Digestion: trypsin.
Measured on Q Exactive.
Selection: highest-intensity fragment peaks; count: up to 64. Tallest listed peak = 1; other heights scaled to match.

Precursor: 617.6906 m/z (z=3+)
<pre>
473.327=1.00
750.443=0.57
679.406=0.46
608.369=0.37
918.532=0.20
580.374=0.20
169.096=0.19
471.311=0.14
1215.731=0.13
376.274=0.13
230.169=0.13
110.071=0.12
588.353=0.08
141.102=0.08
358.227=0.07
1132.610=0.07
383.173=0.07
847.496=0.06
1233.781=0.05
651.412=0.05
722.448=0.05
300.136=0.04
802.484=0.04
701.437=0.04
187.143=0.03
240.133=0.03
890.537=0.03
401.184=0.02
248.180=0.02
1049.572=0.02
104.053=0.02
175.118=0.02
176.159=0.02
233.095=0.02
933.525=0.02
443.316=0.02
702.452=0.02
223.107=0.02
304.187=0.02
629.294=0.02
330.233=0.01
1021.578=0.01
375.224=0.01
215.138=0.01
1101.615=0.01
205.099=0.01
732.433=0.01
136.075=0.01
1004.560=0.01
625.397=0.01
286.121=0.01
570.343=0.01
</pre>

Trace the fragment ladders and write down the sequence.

A precursor at m/z 617.6906 with charge 3+ means a neutral mass of 1850.050 Da.

y series, reading in from the C-terminus, initial value water plus a proton (19.018):
y1 376.274: +357.256 = K(+229.16)
y2 473.327: +97.053 = P
y3 588.353: +115.026 = D
y4 701.437: +113.084 = L/I
y5 802.484: +101.047 = T
y6 933.525: +131.041 = M
y7 1004.560: +71.035 = A
y8 1101.615: +97.055 = P
Step from the last y ion to MH+: 749.44 = a gap, left open

b series, reading in from the N-terminus, initial value a proton (1.007):
b1 358.227: +357.220 = Q with the terminal +229.16
b2 471.311: +113.084 = L/I
b3 608.369: +137.058 = H
b4 679.406: +71.037 = A
b5 750.443: +71.037 = A
b6 847.496: +97.053 = P
b7 918.532: +71.036 = A
b8 1049.572: +131.040 = M

We match the spectrum to (tmt)-QLHAAPAMTLDPK(tmt), calculated mass 1850.049 Da. The masses do not tell L from I, so that choice is not read from the ladders.

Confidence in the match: high, 99%
Annotated peaks:
104.053 → imm M
110.071 → imm H
141.102 → int AP-CO
169.096 → int AP
187.143 → int TL-CO
205.099 → int MT-CO
215.138 → int TL
230.169 → cleaved tag
233.095 → int MT
240.133 → int AAP
300.136 → int PAM
330.233 → a1
358.227 → b1
376.274 → y1
401.184 → int PAMT
443.316 → a2
471.311 → b2
473.327 → y2
570.343 → y3-H2O
580.374 → a3
588.353 → y3
608.369 → b3
629.294 → int PAMTLD
651.412 → a4
679.406 → b4
701.437 → y4
722.448 → a5
732.433 → b5-H2O
750.443 → b5
802.484 → y5
847.496 → b6
890.537 → a7
918.532 → b7
933.525 → y6
1004.560 → y7
1021.578 → a8
1049.572 → b8
1101.615 → y8
1132.610 → b9-H2O